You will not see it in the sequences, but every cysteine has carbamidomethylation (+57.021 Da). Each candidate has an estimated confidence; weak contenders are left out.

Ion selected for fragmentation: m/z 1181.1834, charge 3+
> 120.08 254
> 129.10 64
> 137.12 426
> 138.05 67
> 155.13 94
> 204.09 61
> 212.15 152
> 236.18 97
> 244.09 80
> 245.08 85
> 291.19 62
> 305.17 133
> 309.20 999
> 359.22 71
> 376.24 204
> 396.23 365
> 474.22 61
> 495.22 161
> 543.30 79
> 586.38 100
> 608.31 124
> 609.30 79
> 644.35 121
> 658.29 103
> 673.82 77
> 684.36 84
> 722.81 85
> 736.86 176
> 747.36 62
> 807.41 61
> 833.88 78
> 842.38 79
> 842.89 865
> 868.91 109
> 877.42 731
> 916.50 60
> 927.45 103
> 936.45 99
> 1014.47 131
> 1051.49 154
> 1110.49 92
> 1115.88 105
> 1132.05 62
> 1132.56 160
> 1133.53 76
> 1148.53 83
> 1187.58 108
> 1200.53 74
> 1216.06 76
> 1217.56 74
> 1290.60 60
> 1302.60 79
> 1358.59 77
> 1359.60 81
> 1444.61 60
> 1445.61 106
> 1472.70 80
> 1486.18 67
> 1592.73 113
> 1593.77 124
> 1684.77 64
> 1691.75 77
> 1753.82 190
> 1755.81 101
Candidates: {"VK(+8.01)AS(+79.97)PITNDGEDEFVPS(+79.97)DGLDK(+8.01)DEYTFSPGK(+8.01)": "99%"}
Modified residues: a heavy SILAC label on K2, phosphorylation on S4, phosphorylation on S17, a heavy SILAC label on K22 and a heavy SILAC label on K31
Formula: C129[13C]18H223N29[15N]6O61P2
Calculated monoisotopic mass: 3540.5325 Da
Mass error: -1.2 ppm
Explained intensity: 62%
Bond coverage: 19 of 30
From protein: DNA topoisomerase 2-beta (TOP2B, Q02880)
Protein positions: 1397-1427
Observed mass: 3540.528 Da
Order taken from the database: V1-K2, A3-S4, P5-I6, T7-D9, G10-E11, F14-D18, G19-L20
Interpreted peaks: 155.13 is y_1, 212.15 is y_2, 309.20 is y_3, 396.23 is y_4, 543.30 is y_5, 644.35 is y_6, 807.41 is y_7, 936.45 is y_8, 1051.49 is y_9, 1187.58 is y_10, 1302.60 is y_11, 1472.70 is y_13, 736.86 is y_13^2, 236.18 is b_2, 474.22 is b_4, 684.36 is b_6, 1014.47 is b_9, 1200.53 is b_11, 658.29 is b_12^2, 1444.61 is b_13, 722.81 is b_13^2, 137.12 is y_1-H2O, 291.19 is y_3-H2O, 1753.82 is y_16-H3PO4, 877.42 is y_16-H3PO4^2, 376.24 is b_4-H3PO4, 586.38 is b_6-H3PO4, 916.50 is b_9-H3PO4, 609.30 is b_12-H3PO4^2, 673.82 is b_13-H3PO4^2, 747.36 is b_14-H3PO4^2, 1148.53 is prec-H3PO4^3, 245.08 is internal ED, 120.08 is imm(F)

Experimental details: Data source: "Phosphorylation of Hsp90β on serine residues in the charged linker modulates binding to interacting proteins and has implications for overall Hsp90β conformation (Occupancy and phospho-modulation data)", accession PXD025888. Species: Homo sapiens. Measured on Orbitrap Fusion.